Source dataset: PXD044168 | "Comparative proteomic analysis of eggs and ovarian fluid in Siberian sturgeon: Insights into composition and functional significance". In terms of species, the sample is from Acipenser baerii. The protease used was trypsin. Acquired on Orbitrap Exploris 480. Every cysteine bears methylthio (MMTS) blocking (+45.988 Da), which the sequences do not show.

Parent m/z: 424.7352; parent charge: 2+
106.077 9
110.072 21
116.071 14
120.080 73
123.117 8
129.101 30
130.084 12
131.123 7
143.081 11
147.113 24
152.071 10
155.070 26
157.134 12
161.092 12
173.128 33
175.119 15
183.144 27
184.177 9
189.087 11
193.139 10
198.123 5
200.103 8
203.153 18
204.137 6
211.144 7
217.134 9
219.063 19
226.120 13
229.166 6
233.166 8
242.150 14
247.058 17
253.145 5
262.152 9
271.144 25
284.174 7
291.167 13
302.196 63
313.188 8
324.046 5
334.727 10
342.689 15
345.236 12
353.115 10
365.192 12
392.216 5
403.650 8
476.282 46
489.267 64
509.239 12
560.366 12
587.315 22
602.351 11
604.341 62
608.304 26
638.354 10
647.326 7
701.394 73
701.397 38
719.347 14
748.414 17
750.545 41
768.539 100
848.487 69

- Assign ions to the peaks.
  175.12 = y1 +R | 262.15 = y2 +S | 476.28 = y4 +TL | 604.34 = y5 +Q | 701.39 = y6 +P | 587.32 = b5 | 342.69 = y6-NH3++ | 217.13 = a2 | 120.08 = imm F

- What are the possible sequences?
  1) FPQTLSR: high

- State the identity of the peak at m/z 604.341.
  At m/z 604.341 the ion is y5, which denotes the last 5 residues (QTLSR), charge 1+.

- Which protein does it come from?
  Anterior gradient protein 2 homolog (AOXY_G5636, A0AAD8LSI4, Acipenser oxyrinchus), residues 34 to 40.